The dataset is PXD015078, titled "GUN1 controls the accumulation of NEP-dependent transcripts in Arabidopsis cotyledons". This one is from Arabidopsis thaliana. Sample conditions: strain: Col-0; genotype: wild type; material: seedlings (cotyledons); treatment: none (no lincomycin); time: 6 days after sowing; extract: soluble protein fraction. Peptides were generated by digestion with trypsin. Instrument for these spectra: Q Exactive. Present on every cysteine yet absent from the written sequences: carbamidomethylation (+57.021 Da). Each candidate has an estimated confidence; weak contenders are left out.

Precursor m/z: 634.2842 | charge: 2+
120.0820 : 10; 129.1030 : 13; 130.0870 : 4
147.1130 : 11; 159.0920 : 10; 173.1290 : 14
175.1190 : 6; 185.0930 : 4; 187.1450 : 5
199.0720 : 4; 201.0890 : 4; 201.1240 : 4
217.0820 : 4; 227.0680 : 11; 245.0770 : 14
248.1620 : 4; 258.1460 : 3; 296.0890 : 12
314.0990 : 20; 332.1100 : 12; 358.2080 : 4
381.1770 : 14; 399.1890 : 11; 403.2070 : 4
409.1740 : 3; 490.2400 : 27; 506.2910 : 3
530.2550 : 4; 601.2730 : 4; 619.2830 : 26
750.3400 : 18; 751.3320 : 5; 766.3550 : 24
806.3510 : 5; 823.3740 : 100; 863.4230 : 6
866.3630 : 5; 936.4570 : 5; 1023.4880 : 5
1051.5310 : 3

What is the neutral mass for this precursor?
1266.554 Da, calculated as (m/z − 1.00728) × 2.

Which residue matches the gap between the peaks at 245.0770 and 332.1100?
Taking the difference yields 87.0330, in agreement with serine (S), residue mass 87.0320.

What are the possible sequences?
EDSIGFESGGNR
Certainty: 99%

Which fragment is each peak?
175.1190 (y1) | 403.2070 (y4) | 490.2400 (y5) | 619.2830 (y6) | 766.3550 (y7) | 823.3740 (y8) | 936.4570 (y9) | 1023.4880 (y10) | 245.0770 (b2) | 332.1100 (b3) | 601.2730 (y6-H2O) | 806.3510 (y8-NH3) | 227.0680 (b2-H2O) | 314.0990 (b3-H2O) | 217.0820 (a2) | 173.1290 (internal SI-CO) | 201.1240 (internal SI) | 258.1460 (internal SIG) | 120.0820 (imm(F))

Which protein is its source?
4-alpha-glucanotransferase DPE2 (DPE2, Q8RXD9), residues 231 to 242 (not unique: other genes encoding it, 4).